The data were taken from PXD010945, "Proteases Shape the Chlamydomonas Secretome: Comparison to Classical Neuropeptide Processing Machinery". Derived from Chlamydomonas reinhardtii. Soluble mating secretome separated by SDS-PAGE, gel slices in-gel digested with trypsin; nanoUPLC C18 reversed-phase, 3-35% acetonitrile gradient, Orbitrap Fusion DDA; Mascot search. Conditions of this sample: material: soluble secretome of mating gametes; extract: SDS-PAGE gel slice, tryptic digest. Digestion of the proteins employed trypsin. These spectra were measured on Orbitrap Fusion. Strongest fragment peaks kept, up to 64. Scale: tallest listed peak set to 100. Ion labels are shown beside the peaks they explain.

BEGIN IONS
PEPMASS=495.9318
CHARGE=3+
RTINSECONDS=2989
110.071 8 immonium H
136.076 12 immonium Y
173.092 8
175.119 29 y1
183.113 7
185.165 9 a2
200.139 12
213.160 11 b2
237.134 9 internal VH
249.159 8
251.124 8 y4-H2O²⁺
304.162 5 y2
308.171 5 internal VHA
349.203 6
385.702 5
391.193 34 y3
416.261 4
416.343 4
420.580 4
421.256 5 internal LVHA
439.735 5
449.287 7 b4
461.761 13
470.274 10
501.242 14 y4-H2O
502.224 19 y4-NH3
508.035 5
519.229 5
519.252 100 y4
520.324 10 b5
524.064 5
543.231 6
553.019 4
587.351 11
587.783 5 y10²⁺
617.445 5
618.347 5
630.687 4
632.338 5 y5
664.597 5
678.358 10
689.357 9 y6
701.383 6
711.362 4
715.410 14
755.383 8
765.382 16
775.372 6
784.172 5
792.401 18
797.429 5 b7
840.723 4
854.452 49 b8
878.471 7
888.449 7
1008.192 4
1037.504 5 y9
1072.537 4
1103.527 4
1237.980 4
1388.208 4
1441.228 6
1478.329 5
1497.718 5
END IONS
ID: VLVHAYNGIQSER
Conf.: very high, 99%
Mods: none | Formula: C65H104N20O20 | Calculated monoisotopic mass: 1484.7736 Da | Mass error: -0.0 ppm | Explained intensity: 56% | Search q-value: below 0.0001 | Residues the ladder does not order: V1-L2, Y6-N7